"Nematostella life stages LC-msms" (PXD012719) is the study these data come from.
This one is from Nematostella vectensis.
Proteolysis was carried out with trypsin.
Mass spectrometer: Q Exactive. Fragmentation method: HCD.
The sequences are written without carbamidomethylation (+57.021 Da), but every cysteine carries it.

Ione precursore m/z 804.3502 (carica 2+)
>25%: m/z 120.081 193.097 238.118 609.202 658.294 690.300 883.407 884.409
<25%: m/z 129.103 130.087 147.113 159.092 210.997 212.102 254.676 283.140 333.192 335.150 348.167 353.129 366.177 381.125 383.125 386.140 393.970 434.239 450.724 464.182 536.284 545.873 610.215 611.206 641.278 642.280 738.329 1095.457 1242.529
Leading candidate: LDHFDDSNTETWK
Reliability: 0.99
PTMs: none
Elemental formula: C70H98N18O26
Calculated mass: 1606.6900 Da
Explained intensity: 33%
From protein: Serine protease K12H4.7 (NEMVEDRAFT_v1g204006, A7RYG7)
Location: 23-35
Taxon: Nematostella vectensis
Observed mass: 1606.686 Da
Explained peaks:
  147.113 y1
  333.192 y2
  434.239 y3
  1095.457 y9
  1242.529 y10
  690.300 y11++
  366.177 b3
  129.103 y1-H2O
  130.087 y1-NH3
  348.167 b3-H2O
  464.182 b8-NH3++
  120.081 immonium F
  159.092 immonium W